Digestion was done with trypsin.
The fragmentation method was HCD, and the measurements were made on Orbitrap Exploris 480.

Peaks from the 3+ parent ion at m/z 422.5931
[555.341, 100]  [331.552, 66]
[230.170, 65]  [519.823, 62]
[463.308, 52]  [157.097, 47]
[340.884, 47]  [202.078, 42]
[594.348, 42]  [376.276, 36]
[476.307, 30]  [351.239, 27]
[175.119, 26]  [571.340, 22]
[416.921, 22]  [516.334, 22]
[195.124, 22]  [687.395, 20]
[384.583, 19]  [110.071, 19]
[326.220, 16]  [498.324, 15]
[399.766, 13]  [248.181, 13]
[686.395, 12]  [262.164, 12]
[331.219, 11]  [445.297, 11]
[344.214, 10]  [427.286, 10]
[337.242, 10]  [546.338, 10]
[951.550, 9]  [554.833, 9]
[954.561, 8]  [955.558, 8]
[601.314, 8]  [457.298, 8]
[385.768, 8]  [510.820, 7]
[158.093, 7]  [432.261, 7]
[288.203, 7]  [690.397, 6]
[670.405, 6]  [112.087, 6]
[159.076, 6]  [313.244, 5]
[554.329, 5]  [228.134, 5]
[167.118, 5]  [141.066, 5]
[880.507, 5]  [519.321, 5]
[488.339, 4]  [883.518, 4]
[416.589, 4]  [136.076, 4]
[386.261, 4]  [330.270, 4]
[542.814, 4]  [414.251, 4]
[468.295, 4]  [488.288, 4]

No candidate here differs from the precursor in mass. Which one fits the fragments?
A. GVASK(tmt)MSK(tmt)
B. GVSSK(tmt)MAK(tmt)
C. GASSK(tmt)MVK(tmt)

Chosen: A (GVASK(tmt)MSK(tmt)). b and y ion matches: 8 for A, 3 for B and 1 for C.

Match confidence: firm, 99%
Fragment matches: b(2) at 157.097 | b(3) at 228.134 | intact tag at 230.170 | y(1) at 376.276 | p-H2O³⁺ at 416.589 | p-NH3³⁺ at 416.921 | y(2)-H2O at 445.297 | y(2) at 463.308 | y(4)²⁺ at 476.307 | int. ASK(tmt)-H2O at 498.324 | y(5)-H2O²⁺ at 510.820 | int. ASK(tmt) at 516.334 | y(5)²⁺ at 519.823 | y(6)-H2O²⁺ at 546.338 | y(6)²⁺ at 555.341 | y(3) at 594.348